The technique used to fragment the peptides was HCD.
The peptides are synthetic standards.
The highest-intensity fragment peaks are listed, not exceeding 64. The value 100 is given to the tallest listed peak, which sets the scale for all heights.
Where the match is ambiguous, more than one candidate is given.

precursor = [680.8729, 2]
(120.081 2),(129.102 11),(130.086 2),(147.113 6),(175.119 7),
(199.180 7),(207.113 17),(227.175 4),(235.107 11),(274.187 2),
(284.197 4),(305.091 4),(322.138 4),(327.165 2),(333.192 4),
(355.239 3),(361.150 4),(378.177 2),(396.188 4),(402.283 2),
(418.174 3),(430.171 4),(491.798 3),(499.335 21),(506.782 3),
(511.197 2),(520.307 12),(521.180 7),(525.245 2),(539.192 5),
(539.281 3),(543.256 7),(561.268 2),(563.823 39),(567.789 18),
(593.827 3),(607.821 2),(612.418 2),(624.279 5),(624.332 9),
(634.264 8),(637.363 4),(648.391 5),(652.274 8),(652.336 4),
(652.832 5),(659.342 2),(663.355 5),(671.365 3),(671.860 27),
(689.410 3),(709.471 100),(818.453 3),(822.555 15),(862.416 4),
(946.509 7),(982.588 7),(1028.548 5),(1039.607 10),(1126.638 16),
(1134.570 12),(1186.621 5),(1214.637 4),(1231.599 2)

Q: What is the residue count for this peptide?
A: Length: 12 residues.

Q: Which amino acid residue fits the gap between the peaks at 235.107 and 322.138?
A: Difference 87.031, in line with serine (S) (residue mass 87.032).

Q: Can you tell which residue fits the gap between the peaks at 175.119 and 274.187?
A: The spacing of 99.068 matches valine (V), whose residue mass is 99.068.

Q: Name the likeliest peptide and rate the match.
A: SFSGC(cam)LPLPKVR
Estimated confidence: 0.99

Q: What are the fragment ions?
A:
ion	m/z
y1	175.12
y2	274.19
y3	402.28
y4	499.34
y5	612.42
y6	709.47
y6 2+	355.24
y7	822.56
y8	982.59
y8 2+	491.80
y9	1039.61
y9 2+	520.31
y10	1126.64
y10 2+	563.82
y11 2+	637.36
b2	235.11
b3	322.14
b5	539.19
b6	652.27
b8	862.42
b11	1186.62
b4-H2O	361.15
b5-H2O	521.18
b6-H2O	634.26
a2	207.11
a5	511.20
a6	624.28
int SGC(cam)	305.09
int SGC(cam)L	418.17
Imm-F	120.08